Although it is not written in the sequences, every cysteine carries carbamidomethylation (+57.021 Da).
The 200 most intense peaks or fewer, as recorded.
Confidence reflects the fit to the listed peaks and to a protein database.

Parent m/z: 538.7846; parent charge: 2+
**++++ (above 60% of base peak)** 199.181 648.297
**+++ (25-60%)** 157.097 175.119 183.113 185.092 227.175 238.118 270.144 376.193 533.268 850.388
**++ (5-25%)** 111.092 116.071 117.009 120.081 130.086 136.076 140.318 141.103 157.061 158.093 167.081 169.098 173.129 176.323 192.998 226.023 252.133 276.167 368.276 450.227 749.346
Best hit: LLTTN[Deamidated]GAETR, 99%
PTMs: deamidation on N5 | Molecular formula: C44H77N13O18 | Error: +3.4 ppm | Bond coverage: 6 of 9 | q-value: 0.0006 | Precursor neutral mass: 1075.555 Da
Peak annotations:
ion	m/z
y_1-NH3	158.093
y_1	175.119
a_2	199.181
b_2	227.175
y_2	276.167
y_5	533.268
y_6	648.297
y_7	749.346
y_8	850.388

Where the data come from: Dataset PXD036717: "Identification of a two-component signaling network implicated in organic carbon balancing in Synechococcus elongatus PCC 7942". Sample organism: Synechococcus elongatus PCC 7942 = FACHB-805. Conditions of this sample: strain: PCC 7942; material: cells; genotype: sucrose export strain (CscB-SPS); extract: streptavidin-enriched biotinylated proteins; comparison: ManS-APEX2 bait versus parent strain without fusion. Digest: trypsin. The mass spectrometer used for acquisition was Q Exactive. These are deconvoluted peaks, so an ion of higher charge, the precursor included, can appear at its 1+ m/z.